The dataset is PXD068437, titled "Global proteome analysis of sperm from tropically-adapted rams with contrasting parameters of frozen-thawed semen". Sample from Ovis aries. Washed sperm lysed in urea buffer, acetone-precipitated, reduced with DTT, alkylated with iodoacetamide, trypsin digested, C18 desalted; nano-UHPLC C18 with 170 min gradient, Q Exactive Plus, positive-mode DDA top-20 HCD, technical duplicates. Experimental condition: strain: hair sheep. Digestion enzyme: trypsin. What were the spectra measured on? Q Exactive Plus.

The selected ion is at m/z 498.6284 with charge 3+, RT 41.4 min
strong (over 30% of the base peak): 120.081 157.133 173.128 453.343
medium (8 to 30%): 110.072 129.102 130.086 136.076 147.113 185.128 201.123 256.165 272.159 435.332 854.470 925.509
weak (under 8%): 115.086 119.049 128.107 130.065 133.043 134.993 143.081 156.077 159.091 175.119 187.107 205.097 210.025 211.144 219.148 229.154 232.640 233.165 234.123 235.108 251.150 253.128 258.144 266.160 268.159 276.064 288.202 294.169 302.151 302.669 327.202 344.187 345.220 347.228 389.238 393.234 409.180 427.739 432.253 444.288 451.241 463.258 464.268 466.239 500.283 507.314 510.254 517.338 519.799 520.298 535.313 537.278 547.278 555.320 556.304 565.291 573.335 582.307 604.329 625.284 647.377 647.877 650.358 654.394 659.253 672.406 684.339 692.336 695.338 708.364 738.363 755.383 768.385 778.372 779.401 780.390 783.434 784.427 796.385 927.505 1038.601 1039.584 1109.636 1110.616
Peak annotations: 147.113 is y(1) +K, 389.238 is y(3) +LE, 517.338 is y(4) +K, 654.394 is y(5) +H, 783.434 is y(6) +E, 854.470 is y(7) +A, 427.739 is y(7)++, 925.509 is y(8) +A, 463.258 is y(8)++, 1038.601 is y(9) +I, 519.799 is y(9)++, 1109.636 is y(10) +A, 555.320 is y(10)++, 647.377 is y(12)++ +AL, 201.123 is b(2) +SL, 272.159 is b(3) +A, 129.102 is y(1)-H2O, 130.086 is y(1)-NH3, 258.144 is y(2)-H2O, 173.128 is a(2), 256.165 is int. ALA, 327.202 is int. AIAA, 409.180 is int. AAEH, 466.239 is int. AEHK, 110.072 is H immonium, 520.298 is y(9)++ M+1, 647.877 is y(12)++ M+1
Possible identities: {"SLALAIAAEHKLEK": "99%"}
PTMs: none
Chemical formula: C67H116N18O20
Error: +1.4 ppm
Intensity explained: 39%
Backbone bonds with an ion: 11 of 13
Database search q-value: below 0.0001